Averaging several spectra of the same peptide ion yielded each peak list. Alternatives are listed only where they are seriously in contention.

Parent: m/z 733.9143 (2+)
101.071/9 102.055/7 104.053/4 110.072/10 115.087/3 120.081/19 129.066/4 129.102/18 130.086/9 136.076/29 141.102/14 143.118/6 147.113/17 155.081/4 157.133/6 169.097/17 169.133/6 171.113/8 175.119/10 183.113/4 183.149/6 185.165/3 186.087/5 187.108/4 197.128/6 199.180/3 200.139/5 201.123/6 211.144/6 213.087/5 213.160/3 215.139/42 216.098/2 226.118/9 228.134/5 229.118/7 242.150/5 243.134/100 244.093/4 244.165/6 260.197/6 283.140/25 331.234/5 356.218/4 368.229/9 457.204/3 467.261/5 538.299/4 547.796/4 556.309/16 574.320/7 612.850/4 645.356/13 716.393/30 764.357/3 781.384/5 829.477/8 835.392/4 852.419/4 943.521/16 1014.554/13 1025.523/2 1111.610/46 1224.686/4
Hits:
  IEIPANIAANEALK (prob. 99%)
Molecular formula: C65H111N17O21
Intensity explained: 69%
Backbone bonds with an ion: 11 of 13
Protein: Inner membrane transport protein YajR (yajR, P77726)
Protein's organism: Escherichia coli
Residues whose order the peaks leave open: I1-E2, N10-E11
Matched peaks: Imm-E at 102.055, y1-18 at 129.102, y1-17 at 130.086, int. PA-28 at 141.102, y1 at 147.113, int. PA at 169.097, int. IP-28 at 183.149, int. AN at 186.087, int. NI-28 at 200.139, int. IP at 211.144, a2 at 215.139, int. NE-28 at 216.098, int. NI at 228.134, b2 at 243.134, int. NE at 244.093, y2 at 260.197, int. PAN at 283.140, y3 at 331.234, b3 at 356.218, int. PANIA at 467.261, int. PANIAA at 538.299, y11-17^2 at 547.796, y11^2 at 556.309, y5 at 574.320, y12^2 at 612.850, y6 at 645.356, y7 at 716.393, y8 at 829.477, y9 at 943.521, y10 at 1014.554, y11 at 1111.610, y12 at 1224.686

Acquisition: The sample was sourced from Escherichia coli. Fragmentation mode: HCD.